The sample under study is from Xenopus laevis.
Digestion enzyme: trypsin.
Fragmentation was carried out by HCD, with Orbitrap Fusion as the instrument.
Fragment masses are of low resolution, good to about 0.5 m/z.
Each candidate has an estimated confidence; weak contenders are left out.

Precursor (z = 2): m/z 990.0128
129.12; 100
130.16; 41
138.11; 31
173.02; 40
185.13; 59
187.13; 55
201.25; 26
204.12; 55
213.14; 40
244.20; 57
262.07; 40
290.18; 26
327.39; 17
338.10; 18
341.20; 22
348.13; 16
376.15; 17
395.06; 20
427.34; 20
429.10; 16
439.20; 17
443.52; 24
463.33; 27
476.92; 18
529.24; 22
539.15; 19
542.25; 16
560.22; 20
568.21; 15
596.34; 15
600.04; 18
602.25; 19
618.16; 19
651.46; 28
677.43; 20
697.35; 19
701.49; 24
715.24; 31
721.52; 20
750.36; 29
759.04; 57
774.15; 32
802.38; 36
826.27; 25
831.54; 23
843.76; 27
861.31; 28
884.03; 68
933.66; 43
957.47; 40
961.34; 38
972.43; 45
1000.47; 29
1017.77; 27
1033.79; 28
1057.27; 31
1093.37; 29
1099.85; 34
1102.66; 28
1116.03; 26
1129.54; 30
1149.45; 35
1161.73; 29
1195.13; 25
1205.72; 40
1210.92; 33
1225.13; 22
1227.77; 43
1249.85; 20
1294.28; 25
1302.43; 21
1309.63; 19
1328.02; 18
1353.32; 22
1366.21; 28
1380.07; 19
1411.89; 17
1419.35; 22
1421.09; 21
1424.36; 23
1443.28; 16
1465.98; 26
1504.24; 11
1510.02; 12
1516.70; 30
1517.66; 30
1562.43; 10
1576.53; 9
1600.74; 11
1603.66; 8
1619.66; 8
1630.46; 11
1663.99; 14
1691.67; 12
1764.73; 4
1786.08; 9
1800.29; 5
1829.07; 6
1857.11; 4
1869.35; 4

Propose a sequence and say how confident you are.
IVYSPEEAKDIASQMIGK
Confidence: very high
Other contenders: none

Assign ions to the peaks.
129.12 is y1-H2O, 185.13 is a2, 204.12 is y2, 213.14 is b2, 348.13 is a3, 376.15 is b3, 463.33 is b4, 542.25 is b5-H2O, 560.22 is b5, 759.04 is y14²⁺, 802.38 is y15²⁺, 861.31 is a8, 884.03 is y16²⁺, 933.66 is y17²⁺, 1000.47 is b9-NH3, 1161.73 is y11, 1516.70 is y14, 1517.66 is y14 M+1, 1603.66 is y15

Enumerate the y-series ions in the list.
y2, y11, y14, y15, y16 and y17.

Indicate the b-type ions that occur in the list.
b2, b3, b4 and b5.

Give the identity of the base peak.
Peak m/z 129.12 -> y1-H2O: the last residue (K), charge 1+ after loss of water.